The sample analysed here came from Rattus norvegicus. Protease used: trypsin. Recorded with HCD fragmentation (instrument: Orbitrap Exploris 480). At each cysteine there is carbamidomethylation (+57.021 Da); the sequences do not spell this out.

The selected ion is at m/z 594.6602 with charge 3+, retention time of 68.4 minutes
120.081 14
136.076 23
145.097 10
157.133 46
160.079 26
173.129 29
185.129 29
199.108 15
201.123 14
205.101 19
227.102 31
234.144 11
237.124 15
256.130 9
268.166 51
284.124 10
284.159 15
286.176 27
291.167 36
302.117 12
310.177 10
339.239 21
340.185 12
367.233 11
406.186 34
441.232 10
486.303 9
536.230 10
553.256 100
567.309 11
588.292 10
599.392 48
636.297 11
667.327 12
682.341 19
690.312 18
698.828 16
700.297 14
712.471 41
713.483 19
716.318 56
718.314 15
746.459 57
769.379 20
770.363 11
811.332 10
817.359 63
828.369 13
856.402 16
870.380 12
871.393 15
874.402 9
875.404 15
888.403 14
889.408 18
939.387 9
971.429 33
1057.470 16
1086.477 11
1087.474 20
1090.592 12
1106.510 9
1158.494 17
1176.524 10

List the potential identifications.
KPLFIIVDSSN[Deamidated]SVAYK (99%)

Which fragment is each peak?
{"599.392": "b(5)", "712.471": "b(6)", "971.429": "y(9)", "136.076": "imm Y", "339.239": "b(3)", "769.379": "y(7)", "682.341": "y(6)", "856.402": "y(8)", "284.159": "y(5)++", "120.081": "imm F", "567.309": "y(5)", "310.177": "y(2)", "486.303": "b(4)"}

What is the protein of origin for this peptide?
Protein SCAI (Scai, A0A8I6GB80), residues 428 to 443.

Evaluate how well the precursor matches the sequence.
Error -1.3 ppm vs. calculated m/z 594.6610.